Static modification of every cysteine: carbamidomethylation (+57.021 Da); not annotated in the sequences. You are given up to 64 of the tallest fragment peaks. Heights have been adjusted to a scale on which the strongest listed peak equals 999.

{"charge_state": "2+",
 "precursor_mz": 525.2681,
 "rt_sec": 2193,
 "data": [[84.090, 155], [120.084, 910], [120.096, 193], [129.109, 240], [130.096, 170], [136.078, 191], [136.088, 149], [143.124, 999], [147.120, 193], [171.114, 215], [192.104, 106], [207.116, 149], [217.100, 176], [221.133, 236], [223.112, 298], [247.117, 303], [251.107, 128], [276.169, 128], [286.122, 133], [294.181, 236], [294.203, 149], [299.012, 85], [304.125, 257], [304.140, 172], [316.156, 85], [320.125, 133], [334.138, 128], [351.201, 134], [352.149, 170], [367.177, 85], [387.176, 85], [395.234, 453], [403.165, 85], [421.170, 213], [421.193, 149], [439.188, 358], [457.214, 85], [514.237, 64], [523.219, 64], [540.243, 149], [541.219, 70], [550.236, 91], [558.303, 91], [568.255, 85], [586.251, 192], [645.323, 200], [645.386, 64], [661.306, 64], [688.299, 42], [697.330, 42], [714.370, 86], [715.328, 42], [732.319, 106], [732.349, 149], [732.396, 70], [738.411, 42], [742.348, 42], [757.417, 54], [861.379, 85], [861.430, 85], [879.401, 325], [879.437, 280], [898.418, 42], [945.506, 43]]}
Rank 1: AVFSSYTFK
ID confidence: 0.99
Could also be: n/a
Modifications: none
Chemical formula: C51H72N10O14
Theoretical neutral mass: 1048.5229 Da
Error: -1.2 ppm
Share of listed intensity explained: 39%
From protein: UDP-N-acetylglucosamine--N-acetylmuramyl-(pentapeptide) pyrophosphoryl-undecaprenol N-acetylglucosamine transferase (murG, A0A7K1P0R9)
Species: Helicobacter pylori
Order not shown by the fragments: A1-V2
Interpreted peaks: 120.084 (imm F), 136.078 (imm Y), 143.124 (a2), 147.120 (y1), 171.114 (b2), 276.169 (y2-H2O), 294.181 (y2), 395.234 (y3), 558.303 (y4), 645.323 (y5), 714.370 (y6-H2O), 715.328 (y6-NH3), 732.349 (y6), 861.430 (y7-H2O), 879.437 (y7)

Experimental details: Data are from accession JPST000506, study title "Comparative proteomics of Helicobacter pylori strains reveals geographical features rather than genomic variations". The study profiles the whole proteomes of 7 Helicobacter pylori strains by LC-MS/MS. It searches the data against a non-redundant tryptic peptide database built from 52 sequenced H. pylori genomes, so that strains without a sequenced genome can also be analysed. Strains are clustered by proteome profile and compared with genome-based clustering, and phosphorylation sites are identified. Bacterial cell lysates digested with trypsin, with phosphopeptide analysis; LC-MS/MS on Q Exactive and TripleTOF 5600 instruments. Proteins were cut into peptides with trypsin.